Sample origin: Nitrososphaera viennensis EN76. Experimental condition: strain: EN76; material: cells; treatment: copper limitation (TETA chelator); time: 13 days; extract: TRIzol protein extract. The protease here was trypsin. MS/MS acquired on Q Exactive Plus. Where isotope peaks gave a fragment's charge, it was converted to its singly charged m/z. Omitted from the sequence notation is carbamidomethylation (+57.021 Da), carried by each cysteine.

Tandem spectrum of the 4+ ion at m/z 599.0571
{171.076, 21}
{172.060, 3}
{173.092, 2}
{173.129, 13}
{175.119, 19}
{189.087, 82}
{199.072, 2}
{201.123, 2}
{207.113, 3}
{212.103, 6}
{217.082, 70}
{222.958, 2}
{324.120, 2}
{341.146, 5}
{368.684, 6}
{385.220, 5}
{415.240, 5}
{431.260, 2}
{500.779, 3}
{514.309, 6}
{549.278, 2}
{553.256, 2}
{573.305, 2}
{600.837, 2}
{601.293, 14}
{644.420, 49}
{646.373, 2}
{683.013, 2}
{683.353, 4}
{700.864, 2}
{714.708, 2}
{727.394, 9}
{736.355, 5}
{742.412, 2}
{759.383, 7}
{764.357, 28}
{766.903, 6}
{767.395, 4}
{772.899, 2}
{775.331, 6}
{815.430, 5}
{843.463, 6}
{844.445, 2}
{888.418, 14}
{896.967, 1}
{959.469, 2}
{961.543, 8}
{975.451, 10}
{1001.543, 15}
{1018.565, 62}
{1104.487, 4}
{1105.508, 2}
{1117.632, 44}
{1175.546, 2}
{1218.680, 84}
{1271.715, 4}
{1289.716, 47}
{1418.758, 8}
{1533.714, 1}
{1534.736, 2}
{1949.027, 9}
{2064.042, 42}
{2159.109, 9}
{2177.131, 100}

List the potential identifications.
1. SEIDRYPNEATVGTTDIVTRR, 99%

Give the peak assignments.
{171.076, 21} none
{172.060, 3} none
{173.092, 2} internal AT
{173.129, 13} internal TV-28
{175.119, 19} y1
{189.087, 82} a2
{199.072, 2} b2-18
{201.123, 2} internal TV
{207.113, 3} none
{212.103, 6} internal PN
{217.082, 70} b2
{222.958, 2} none
{324.120, 2} none
{341.146, 5} internal PNE
{368.684, 6} none
{385.220, 5} internal IDR
{415.240, 5} y3-17
{431.260, 2} none
{500.779, 3} y9-18^2+
{514.309, 6} y4-17
{549.278, 2} none
{553.256, 2} none
{573.305, 2} none
{600.837, 2} y11-18^2+
{601.293, 14} b5
{644.420, 49} y5
{646.373, 2} none
{683.013, 2} none
{683.353, 4} none
{700.864, 2} none
{714.708, 2} none
{727.394, 9} none
{736.355, 5} none
{742.412, 2} none
{759.383, 7} none
{764.357, 28} b6
{766.903, 6} y14^2+
{767.395, 4} none
{772.899, 2} none
{775.331, 6} none
{815.430, 5} y15^2+
{843.463, 6} y7-17
{844.445, 2} none
{888.418, 14} none
{896.967, 1} y16^2+
{959.469, 2} none
{961.543, 8} y8
{975.451, 10} b8
{1001.543, 15} y9-17
{1018.565, 62} y9
{1104.487, 4} b9
{1105.508, 2} none
{1117.632, 44} y10
{1175.546, 2} none
{1218.680, 84} y11
{1271.715, 4} y12-18
{1289.716, 47} y12
{1418.758, 8} y13
{1533.714, 1} b14
{1534.736, 2} none
{1949.027, 9} y17
{2064.042, 42} y18
{2159.109, 9} y19-18
{2177.131, 100} y19

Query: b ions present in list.
b2, b5, b6, b8, b9 and b14.

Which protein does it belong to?
Small ribosomal subunit protein eS8 (rps8e, A0A060HMZ5), residues 27 to 47.

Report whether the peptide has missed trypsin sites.
It contains 2, located after R5 and R20.

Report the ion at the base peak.
m/z 2177.131, ion y19, the last 19 residues (IDRYPNEATVGTTDIVTRR), charge 1+.